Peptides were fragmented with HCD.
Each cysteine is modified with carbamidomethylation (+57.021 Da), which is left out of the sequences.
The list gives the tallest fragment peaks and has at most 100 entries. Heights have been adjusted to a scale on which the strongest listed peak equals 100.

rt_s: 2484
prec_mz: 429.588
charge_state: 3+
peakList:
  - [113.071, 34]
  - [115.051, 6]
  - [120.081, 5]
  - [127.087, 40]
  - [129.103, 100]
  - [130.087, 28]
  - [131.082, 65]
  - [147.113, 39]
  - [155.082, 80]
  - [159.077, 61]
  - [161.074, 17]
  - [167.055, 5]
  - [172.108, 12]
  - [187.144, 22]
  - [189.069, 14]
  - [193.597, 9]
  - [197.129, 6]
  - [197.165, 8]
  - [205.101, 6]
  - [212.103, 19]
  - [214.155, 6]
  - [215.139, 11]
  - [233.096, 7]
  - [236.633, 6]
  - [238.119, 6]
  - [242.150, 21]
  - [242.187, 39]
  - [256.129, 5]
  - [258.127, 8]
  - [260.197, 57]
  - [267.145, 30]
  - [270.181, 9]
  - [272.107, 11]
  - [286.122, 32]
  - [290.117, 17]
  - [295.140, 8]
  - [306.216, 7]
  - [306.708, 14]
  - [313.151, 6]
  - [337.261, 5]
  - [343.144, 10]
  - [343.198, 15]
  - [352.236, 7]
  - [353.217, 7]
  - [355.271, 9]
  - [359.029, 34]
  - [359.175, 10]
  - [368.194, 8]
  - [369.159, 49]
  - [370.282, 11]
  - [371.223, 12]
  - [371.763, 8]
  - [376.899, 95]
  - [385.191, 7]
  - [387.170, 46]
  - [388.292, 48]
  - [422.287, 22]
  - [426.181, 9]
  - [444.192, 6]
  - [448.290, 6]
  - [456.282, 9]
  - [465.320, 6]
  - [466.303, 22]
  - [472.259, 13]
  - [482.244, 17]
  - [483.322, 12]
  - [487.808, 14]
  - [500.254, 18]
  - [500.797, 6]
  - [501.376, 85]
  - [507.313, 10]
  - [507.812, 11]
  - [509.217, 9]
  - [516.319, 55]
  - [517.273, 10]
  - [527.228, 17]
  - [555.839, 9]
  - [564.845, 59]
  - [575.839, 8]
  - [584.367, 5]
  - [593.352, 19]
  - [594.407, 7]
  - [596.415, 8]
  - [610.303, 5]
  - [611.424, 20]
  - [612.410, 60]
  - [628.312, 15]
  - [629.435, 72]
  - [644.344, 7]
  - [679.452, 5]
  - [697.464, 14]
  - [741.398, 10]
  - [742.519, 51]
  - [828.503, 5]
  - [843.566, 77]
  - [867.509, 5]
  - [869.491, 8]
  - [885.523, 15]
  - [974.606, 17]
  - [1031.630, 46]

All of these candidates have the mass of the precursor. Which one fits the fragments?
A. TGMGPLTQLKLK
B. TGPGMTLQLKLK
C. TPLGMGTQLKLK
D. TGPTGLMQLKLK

Choice B (TGPGMTLQLKLK).

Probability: 0.99
Ions assigned:
m/z 129.103: y1-H2O
m/z 376.899: y10^3
m/z 501.376: y4
m/z 155.082: int(GP)
m/z 843.566: y7
m/z 629.435: y5
m/z 131.082: a2
m/z 159.077: b2
m/z 612.410: y5-NH3
m/z 564.845: y10^2
m/z 260.197: y2
m/z 516.319: y9^2
m/z 742.519: y6
m/z 388.292: y3
m/z 387.170: int(PGMT)
m/z 1031.630: y9
m/z 127.087: int(GP-CO)
m/z 147.113: y1
m/z 242.187: y2-H2O
m/z 286.122: int(PGM)
m/z 130.087: y1-NH3
m/z 187.144: int(TL-CO)
m/z 422.287: y7^2
m/z 242.150: int(LQ)
m/z 212.103: int(GPG)
m/z 593.352: y11^2
m/z 500.254: int(PGMTL)
m/z 290.117: int(GMT)
m/z 974.606: y8
m/z 161.074: int(GM-CO)
m/z 527.228: b6-H2O
m/z 343.198: int(TLQ)
m/z 628.312: int(PGMTLQ)
m/z 487.808: y8^2
m/z 306.708: y5-NH3^2
m/z 189.069: int(GM)
m/z 370.282: y3-H2O
m/z 507.812: y9-H2O^2 iso1
m/z 272.107: int(GMT-H2O)
m/z 215.139: int(TL)
m/z 343.144: int(GPGM)
m/z 507.313: y9-H2O^2
m/z 555.839: y10-H2O^2
m/z 426.181: b5-H2O
m/z 355.271: int(LKL)
m/z 456.282: int(TLQL)
m/z 295.140: b4-H2O
m/z 371.763: y6^2
m/z 233.096: int(MT)
m/z 214.155: int(LQ-CO)
m/z 444.192: b5
m/z 197.129: int(TL-H2O)
m/z 313.151: b4
m/z 238.119: b3-H2O
m/z 205.101: int(MT-CO)
m/z 256.129: b3